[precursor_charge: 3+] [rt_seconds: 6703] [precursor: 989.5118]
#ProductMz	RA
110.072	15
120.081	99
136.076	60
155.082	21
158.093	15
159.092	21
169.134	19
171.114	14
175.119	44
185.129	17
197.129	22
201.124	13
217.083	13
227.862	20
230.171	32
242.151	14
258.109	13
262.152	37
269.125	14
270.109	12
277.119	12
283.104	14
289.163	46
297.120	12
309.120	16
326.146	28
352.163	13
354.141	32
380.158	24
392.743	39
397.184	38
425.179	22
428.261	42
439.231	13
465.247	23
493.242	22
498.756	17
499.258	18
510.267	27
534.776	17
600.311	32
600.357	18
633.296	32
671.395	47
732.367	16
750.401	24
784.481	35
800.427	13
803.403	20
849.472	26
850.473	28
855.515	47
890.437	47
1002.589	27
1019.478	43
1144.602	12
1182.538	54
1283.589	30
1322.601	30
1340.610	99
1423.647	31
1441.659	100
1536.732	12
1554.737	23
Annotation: 120.081 = imm. F, 855.515 = b7, 671.395 = b5, 289.163 = y3, 175.119 = y1, 784.481 = b6, 600.311 = y6, 230.171 = intact tag, 1002.589 = b8, 600.357 = b4, 158.093 = y1-NH3, 242.151 = internal VAA, 800.427 = y8, 1144.602 = y12
Candidate peptides: {"[TMT6plex]-EVAAAIAFLASDEASFSTGVSLPVDGGR": "good"}
Elemental formula: C128[13C]4H209N32[15N]O44 | Mass error: -3.4 ppm | Share of listed intensity explained: 26% | Order not fixed by the main ion series: E1-A4, L9-F16, S17-V20, S21-L22, P23-D25

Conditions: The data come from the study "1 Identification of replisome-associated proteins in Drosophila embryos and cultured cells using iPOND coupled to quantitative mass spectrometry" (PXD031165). The sample was prepared from Drosophila melanogaster. iPOND (isolation of proteins on nascent DNA) coupled to TMT quantitative proteomics was used to identify replication fork-associated proteins in post-MZT Drosophila embryos and cultured S2 cells. EdU pulse-labelled samples were compared with thymidine chase controls across biological replicates multiplexed in one TMT experiment per system. Recorded for this sample: extract: iPOND streptavidin pull-down of EdU-labelled nascent chromatin; multiplexed conditions: EdU pulse and thymidine chase replicates. The sample was digested using trypsin. Fragmentation mode: HCD.